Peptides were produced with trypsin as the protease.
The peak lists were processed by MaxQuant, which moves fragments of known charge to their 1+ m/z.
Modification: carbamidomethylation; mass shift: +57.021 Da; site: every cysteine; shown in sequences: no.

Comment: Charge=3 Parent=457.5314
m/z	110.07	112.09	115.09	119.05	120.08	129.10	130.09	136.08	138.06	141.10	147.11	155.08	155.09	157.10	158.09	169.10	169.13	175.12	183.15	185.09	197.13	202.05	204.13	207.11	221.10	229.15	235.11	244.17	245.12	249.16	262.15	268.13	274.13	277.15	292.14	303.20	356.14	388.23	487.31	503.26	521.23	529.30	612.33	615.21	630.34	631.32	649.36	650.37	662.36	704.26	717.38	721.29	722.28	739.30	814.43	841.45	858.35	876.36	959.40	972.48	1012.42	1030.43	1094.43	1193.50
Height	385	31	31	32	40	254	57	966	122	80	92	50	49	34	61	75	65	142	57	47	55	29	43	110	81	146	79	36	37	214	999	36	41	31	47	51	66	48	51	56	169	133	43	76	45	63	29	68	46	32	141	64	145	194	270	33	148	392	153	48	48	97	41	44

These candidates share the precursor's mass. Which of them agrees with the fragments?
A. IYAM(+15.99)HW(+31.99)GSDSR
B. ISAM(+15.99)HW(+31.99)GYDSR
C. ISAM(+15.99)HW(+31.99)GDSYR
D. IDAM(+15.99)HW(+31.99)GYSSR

The answer is A. The counts of b and y ions that match are 7 for A, 2 for B, 1 for C and 2 for D.

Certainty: fairly high
Interpreted peaks:
imm(H): 110.07
imm(R-NH3): 112.09
imm(Y): 136.08
y1-NH3: 158.09
y1: 175.12
int. YA-CO: 207.11
int. YA: 235.11
y2-NH3: 245.12
a2: 249.16
y2: 262.15
b2: 277.15
int. HW(+31.99): 356.14
y5: 521.23
y6-H2O: 721.29
y6-NH3: 722.28
y6: 739.30
y7-H2O: 858.35
y7: 876.36
y8-CH4SO: 959.40
y9-CH4SO: 1030.43
y9: 1094.43
y10-CH4SO: 1193.50